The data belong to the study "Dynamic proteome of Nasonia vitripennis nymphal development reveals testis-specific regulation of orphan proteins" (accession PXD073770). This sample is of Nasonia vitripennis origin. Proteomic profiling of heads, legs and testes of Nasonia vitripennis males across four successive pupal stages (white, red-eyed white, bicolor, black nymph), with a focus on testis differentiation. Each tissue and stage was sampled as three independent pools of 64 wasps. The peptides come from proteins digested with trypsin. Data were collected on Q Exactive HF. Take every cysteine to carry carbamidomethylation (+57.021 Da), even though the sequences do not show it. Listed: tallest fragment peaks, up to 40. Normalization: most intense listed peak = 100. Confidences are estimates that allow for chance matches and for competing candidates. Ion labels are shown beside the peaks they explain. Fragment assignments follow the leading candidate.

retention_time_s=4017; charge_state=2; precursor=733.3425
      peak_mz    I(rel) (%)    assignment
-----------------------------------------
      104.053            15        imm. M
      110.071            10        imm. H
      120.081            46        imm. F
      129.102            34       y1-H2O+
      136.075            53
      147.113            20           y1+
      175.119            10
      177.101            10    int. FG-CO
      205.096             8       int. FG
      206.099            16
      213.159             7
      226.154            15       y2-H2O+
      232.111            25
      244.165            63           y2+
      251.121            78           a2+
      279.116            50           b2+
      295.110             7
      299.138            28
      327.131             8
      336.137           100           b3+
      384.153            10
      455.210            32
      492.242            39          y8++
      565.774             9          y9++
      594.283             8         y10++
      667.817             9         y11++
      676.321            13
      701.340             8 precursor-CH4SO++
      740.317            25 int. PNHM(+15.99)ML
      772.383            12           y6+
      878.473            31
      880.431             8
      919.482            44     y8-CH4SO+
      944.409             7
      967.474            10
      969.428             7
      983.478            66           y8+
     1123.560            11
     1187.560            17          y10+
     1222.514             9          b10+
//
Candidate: MFGFPNHM(+15.99)MLPK
Chance of being right: 0.55
Other possibilities: MFGFPNHMM(+15.99)LPK - 0.45